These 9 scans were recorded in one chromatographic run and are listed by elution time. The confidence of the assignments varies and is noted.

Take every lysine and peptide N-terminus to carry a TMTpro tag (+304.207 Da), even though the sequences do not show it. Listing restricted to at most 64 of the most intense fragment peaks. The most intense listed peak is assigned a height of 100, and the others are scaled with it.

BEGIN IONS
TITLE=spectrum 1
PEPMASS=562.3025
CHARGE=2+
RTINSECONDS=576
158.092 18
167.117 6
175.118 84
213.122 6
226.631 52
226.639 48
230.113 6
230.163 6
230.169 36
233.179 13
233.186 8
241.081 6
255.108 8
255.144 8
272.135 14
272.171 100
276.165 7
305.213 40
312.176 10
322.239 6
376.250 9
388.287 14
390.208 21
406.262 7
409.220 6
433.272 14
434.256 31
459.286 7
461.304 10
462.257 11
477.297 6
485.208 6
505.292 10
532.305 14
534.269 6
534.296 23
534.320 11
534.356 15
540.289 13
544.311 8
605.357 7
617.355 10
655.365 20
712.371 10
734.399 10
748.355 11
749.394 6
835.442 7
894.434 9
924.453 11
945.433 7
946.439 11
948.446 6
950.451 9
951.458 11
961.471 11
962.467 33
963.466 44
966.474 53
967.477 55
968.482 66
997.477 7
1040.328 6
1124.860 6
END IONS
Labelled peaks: 175.118 [y1 +R], 390.208 [y3 +TN], 748.355 [y6 +TQE], 376.250 [b1 +A], 477.297 [b2 +T], 605.357 [b3 +Q], 734.399 [b4 +E], 835.442 [b5 +T], 158.092 [y1-NH3], 272.135 [y2-NH3], 459.286 [b2-H2O], 305.213 [tag ion]
Proposed peptide: ATQETNR [0.70]; alternatively something else [0.30]
Precursor neutral mass: 1122.590 Da

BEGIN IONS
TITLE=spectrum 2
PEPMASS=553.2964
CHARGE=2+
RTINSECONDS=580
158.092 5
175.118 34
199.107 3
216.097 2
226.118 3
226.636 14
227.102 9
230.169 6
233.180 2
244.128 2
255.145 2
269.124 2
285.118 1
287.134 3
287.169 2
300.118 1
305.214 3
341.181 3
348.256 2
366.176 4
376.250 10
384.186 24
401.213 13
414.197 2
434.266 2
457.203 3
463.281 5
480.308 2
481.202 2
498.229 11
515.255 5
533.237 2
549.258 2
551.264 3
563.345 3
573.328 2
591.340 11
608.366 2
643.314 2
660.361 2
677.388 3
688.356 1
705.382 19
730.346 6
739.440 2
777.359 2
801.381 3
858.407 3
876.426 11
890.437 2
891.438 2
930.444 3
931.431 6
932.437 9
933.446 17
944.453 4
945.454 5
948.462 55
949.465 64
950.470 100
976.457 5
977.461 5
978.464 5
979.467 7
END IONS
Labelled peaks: 175.118 [y1 +R], 401.213 [y3 +PE], 515.255 [y4 +N], 643.314 [y5 +Q], 730.346 [y6 +S], 376.250 [b1 +A], 463.281 [b2 +S], 591.340 [b3 +Q], 705.382 [b4 +N], 158.092 [y1-NH3], 287.134 [y2-NH3], 384.186 [y3-NH3], 498.229 [y4-NH3], 573.328 [b3-H2O], 688.356 [b4-NH3], 348.256 [a1], 563.345 [a3], 677.388 [a4], 305.214 [tag ion]
Proposed peptide: ASQNPER [0.99]
Error: -5.9 ppm
Bonds covered: 5 of 6
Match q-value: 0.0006
Taxon: Mus musculus
Precursor neutral mass: 1104.578 Da
Stretches of unproven order: P5-E6

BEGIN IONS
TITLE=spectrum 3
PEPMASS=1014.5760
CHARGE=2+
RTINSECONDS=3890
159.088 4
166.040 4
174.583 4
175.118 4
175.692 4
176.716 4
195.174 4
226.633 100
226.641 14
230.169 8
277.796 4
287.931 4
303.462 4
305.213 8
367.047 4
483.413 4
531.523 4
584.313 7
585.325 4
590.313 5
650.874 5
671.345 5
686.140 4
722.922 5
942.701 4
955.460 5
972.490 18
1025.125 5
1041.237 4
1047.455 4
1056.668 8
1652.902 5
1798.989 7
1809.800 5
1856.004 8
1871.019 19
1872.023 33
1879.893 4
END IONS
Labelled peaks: 175.118 [y1 +R], 584.313 [y5], 671.345 [y6 +S], 972.490 [y9 +PGF], 1652.902 [y12 +TFK], 1056.668 [b4], 722.922 [b8++], 955.460 [y9-NH3], 305.213 [tag ion]
Proposed peptide: ATFKPGFSPQPSR [0.90]
Error: -3.7 ppm
Bonds covered: 5 of 12
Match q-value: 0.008
Taxon: Mus musculus
Precursor neutral mass: 2027.137 Da
Stretches of unproven order: T2-K4, P5-F7, P9-S12

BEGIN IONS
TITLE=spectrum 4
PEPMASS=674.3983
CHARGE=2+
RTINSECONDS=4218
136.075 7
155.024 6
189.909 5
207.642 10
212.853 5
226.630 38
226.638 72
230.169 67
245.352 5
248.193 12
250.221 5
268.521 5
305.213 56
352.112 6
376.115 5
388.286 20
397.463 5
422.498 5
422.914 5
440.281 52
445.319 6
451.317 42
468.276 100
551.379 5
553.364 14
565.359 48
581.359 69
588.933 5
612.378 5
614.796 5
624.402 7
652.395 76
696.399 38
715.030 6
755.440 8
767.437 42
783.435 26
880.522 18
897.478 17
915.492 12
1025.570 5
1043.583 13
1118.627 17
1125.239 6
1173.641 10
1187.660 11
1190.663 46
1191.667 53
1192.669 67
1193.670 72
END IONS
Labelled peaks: none made
Proposed peptide: no confident match
Precursor neutral mass: 1346.782 Da

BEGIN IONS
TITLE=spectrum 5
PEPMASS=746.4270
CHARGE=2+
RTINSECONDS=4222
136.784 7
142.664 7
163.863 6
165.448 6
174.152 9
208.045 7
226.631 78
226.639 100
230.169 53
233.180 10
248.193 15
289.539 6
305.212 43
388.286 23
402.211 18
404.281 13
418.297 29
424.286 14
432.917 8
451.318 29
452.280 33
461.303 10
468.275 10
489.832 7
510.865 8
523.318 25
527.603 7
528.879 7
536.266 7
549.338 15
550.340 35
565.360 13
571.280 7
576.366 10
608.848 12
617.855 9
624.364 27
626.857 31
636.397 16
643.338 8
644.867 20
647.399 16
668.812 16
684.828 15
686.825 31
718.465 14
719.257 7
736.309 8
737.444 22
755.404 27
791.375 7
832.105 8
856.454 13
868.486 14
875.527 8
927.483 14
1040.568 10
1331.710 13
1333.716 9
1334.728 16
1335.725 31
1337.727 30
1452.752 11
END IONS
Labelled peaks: 451.318 [y1 +K], 565.360 [y2 +N], 636.397 [y3 +A], 737.444 [y4 +T], 868.486 [y5 +M], 1040.568 [y7 +AT], 452.280 [b1 +F], 523.318 [b2 +A], 624.364 [b3 +T], 755.404 [b4 +M], 856.454 [b5 +T], 927.483 [b6 +A], 424.286 [a1], 305.212 [tag ion]
Proposed peptide: FATMTANK [0.99]
Error: -1.2 ppm
Bonds covered: 7 of 7
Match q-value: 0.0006
Taxon: Mus musculus
Precursor neutral mass: 1490.839 Da
Stretches of unproven order: none

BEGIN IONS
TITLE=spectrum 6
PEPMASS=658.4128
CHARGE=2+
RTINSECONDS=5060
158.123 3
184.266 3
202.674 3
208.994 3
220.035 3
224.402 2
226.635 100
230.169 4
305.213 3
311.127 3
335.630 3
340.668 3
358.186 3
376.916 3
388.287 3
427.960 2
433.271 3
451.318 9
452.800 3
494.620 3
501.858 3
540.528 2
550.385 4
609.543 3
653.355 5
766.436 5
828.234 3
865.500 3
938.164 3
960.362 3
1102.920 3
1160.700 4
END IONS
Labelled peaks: none made
Proposed peptide: not identified
Precursor neutral mass: 1314.811 Da

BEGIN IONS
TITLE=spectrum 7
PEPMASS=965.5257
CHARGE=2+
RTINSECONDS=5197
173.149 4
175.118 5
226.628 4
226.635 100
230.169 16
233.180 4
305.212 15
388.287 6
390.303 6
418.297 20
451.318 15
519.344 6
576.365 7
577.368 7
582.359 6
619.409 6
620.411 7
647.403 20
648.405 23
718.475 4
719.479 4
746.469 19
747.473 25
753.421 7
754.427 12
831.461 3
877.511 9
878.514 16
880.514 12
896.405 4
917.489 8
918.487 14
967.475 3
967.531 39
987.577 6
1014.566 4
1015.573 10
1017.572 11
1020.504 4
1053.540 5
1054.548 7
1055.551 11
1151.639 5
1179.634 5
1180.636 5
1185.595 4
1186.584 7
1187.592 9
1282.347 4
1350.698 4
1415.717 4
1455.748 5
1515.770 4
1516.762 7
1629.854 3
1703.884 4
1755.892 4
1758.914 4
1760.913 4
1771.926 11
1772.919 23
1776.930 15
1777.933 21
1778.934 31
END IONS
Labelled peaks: 451.318 [y1 +K], 582.359 [y2 +M], 753.421 [y4 +GN], 1053.540 [y6 +HY], 418.297 [b1 +L], 519.344 [b2 +T], 576.365 [b3 +G], 647.403 [b4 +A], 746.469 [b5 +V], 877.511 [b6 +M], 1014.566 [b7 +H], 390.303 [a1], 619.409 [a4], 718.475 [a5], 305.212 [tag ion]
Proposed peptide: LTGAVMHYGNMK [0.99]
Error: -4.8 ppm
Bonds covered: 10 of 11
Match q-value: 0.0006
Precursor neutral mass: 1929.037 Da
Stretches of unproven order: G9-N10

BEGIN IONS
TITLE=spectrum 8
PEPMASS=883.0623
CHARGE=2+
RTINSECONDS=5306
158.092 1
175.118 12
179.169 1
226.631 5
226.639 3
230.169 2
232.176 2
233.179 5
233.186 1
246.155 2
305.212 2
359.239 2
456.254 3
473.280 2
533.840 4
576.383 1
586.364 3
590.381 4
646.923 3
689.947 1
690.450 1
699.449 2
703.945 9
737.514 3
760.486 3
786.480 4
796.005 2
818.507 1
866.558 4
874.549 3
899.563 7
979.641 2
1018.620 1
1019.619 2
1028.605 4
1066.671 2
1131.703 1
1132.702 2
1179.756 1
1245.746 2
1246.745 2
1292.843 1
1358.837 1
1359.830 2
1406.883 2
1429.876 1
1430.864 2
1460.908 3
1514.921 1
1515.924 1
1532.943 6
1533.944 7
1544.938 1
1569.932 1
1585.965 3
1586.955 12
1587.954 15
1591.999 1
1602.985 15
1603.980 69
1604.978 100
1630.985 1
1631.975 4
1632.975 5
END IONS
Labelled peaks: 175.118 [y1 +R], 246.155 [y2 +A], 359.239 [y3 +I], 473.280 [y4 +N], 586.364 [y5 +L], 699.449 [y6 +I], 786.480 [y7 +S], 899.563 [y8 +I], 1028.605 [y9 +E], 737.514 [b1 +K], 866.558 [b2 +E], 979.641 [b3 +I], 1066.671 [b4 +S], 1179.756 [b5 +I], 590.381 [b5++], 1292.843 [b6 +L], 646.923 [b6++], 1406.883 [b7 +N], 703.945 [b7++], 760.486 [b8++ +I], 796.005 [b9++ +A], 158.092 [y1-NH3], 456.254 [y4-NH3], 874.549 [precursor-NH3++], 305.212 [tag ion]
Proposed peptide: KEISILNIAR [0.99]
Error: -1.0 ppm
Bonds covered: 9 of 9
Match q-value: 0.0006
Taxon: Mus musculus
Precursor neutral mass: 1764.110 Da
Stretches of unproven order: none

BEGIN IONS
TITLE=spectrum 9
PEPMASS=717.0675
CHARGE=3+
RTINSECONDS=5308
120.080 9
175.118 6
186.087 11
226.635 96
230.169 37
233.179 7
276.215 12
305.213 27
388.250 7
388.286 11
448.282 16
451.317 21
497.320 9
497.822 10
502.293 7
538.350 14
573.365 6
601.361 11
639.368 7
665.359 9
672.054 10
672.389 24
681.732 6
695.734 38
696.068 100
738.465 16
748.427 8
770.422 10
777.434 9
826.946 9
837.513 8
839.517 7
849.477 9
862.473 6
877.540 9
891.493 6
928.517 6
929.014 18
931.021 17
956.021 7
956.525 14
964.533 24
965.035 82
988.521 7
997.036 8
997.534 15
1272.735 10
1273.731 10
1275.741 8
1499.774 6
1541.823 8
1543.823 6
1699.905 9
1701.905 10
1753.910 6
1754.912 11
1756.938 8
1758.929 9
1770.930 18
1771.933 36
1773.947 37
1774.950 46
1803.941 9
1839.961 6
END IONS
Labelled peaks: 451.317 [y1 +K], 538.350 [y2 +S], 738.465 [y4 +SL], 497.320 [y6++ +VR], 849.477 [y12++], 665.359 [b3 +M(+15.99)NV], 877.540 [y5-NH3], 502.293 [b2-CH4SO], 601.361 [b3-CH4SO], 748.427 [b4-CH4SO], 862.473 [b5-CH4SO], 695.734 [precursor-CH4SO+++], 120.080 [Imm-F], 305.213 [tag ion], 497.822 [y6++ 13C]
Proposed peptide: M(+15.99)NVFNTEVRSLSK [0.90]
Error: -2.4 ppm
Bonds covered: 6 of 12
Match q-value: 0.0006
Taxon: Mus musculus
Precursor neutral mass: 2148.181 Da
Stretches of unproven order: N2-V3, F4-E7, V8-R9, S10-L11

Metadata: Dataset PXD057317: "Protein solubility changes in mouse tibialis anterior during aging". The sample was prepared from Mus musculus. The study examines age-related changes in protein solubility (the insoluble proteome) in mouse tibialis anterior muscle. Soluble and insoluble tissue fractions from mice of different ages were labelled with 18-plex TMT, pooled, and fractionated before LC-MS/MS. Tissue fractions run on short SDS gels, in-gel trypsin digestion, 18-plex TMT labelling, pooled, basic pH reverse-phase HPLC fractionation, nano C18 LC-MS/MS (90 min) on Orbitrap Exploris 480, data-dependent HCD. Conditions of this sample: material: tibialis anterior muscle; fraction: 30. Peptides were produced with trypsin as the protease. Spectra were acquired by HCD fragmentation; the instrument was Orbitrap Exploris 480.